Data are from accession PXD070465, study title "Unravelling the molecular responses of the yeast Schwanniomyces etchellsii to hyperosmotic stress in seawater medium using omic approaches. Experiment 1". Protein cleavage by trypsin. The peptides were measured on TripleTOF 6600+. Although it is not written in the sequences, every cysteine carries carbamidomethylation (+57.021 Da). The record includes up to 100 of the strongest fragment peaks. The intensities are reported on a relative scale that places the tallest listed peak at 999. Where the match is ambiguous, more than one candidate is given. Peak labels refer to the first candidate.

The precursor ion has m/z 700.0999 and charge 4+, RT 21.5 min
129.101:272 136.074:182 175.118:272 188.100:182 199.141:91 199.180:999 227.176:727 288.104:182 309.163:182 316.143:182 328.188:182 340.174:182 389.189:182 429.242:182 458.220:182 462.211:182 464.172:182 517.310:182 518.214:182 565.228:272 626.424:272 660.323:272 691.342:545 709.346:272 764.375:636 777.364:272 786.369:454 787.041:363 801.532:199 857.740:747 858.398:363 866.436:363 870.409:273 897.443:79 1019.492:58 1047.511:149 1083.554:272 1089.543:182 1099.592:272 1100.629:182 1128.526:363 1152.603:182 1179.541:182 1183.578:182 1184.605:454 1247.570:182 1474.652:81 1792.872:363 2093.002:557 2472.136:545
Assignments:
136.074 → immonium Y
175.118 → y1
199.180 → a2
227.176 → b2
328.188 → internal IVD
517.310 → y4
660.323 → y19^3+
764.375 → y15^2+
786.369 → y23^3+
857.740 → y25^3+
866.436 → y7
1128.526 → y22^2+
1792.872 → y18
2093.002 → y21
2472.136 → y24
Candidate sequences:
1. IIVDTYGGWGAHGGGAFSGKDFSKVDR, good
Modified residues: none; Chemical formula: C126H185N35O38; Theoretical neutral mass: 2796.3620 Da; Precursor mass error: +3.0 ppm; Intensity explained: 47%; Measured neutral mass: 2796.370 Da; Residues whose order the peaks leave open: G10-H12, G13-K20, D21-S23, K24-D26